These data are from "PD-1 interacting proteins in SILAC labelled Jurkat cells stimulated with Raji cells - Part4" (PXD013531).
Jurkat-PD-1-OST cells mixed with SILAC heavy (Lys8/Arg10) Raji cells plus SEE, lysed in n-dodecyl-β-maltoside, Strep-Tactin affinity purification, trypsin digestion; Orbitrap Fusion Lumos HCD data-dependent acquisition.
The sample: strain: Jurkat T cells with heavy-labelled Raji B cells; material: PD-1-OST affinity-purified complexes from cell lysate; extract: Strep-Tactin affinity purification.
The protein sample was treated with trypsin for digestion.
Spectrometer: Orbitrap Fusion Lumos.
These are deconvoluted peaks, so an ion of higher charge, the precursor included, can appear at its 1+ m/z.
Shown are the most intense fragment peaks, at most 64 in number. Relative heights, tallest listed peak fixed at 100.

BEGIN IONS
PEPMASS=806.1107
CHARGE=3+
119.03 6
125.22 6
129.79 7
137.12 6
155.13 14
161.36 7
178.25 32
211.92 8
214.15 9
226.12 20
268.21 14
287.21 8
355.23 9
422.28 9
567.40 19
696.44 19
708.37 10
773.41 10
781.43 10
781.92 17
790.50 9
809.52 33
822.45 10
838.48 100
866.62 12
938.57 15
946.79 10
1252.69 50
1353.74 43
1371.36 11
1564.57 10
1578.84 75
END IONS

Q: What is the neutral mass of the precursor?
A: 2415.310 Da, i.e. (m/z − 1.00728) × 3.

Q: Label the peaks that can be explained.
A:
y1: 155.13
y2: 268.21
y5: 567.40
y6: 696.44
y7: 809.52
y8: 938.57
y11: 1252.69
y12: 1353.74
y14: 1578.84
b3: 355.23
b7: 838.48
y1-H2O: 137.12
b6-NH3: 708.37
internal-PQ: 226.12

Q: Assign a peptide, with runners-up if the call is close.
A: LLQQQNLPQTGEQELESLVLK(+8.01) 99%

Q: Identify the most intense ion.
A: That's b7 at m/z 838.48, in other words the first 7 residues (LLQQQNL), charge 1+.

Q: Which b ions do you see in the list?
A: b3 and b7.

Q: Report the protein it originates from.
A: Phosphatidylinositol 3,4,5-trisphosphate 5-phosphatase 2 (INPPL1, O15357), residues 247 to 267.